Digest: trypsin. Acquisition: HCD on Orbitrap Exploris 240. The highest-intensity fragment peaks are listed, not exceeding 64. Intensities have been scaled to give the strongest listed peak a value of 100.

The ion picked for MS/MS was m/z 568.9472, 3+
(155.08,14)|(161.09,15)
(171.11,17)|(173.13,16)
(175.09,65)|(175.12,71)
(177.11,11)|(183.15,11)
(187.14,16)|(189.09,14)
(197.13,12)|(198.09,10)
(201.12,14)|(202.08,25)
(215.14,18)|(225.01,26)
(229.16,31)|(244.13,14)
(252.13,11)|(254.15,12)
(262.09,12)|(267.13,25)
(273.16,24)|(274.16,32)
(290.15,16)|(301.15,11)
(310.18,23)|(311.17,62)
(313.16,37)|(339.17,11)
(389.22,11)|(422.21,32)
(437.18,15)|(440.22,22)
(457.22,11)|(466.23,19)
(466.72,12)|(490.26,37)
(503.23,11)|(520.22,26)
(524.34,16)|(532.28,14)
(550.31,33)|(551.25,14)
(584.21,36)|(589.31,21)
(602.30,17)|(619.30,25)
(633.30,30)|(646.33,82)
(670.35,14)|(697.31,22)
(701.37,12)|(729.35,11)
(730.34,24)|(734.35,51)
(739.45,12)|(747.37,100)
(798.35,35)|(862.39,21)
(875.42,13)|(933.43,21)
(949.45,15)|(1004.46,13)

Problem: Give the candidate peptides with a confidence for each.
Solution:
  VGAC[Carbamidomethyl]TLVAADQETVDR, probability 0.99

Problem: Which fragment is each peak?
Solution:
175.12: y1
290.15: y2
301.15: y5-H2O 2+
389.22: y3
490.26: y4
602.30: b6
619.30: y5
701.37: b7
729.35: y6-H2O
730.34: y6-NH3
862.39: y7
933.43: y8
1004.46: y9

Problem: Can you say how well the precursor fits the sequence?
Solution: The calculated m/z equals 568.9456; accordingly, the error equals +2.9 ppm.

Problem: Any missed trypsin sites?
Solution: Missed sites: 0.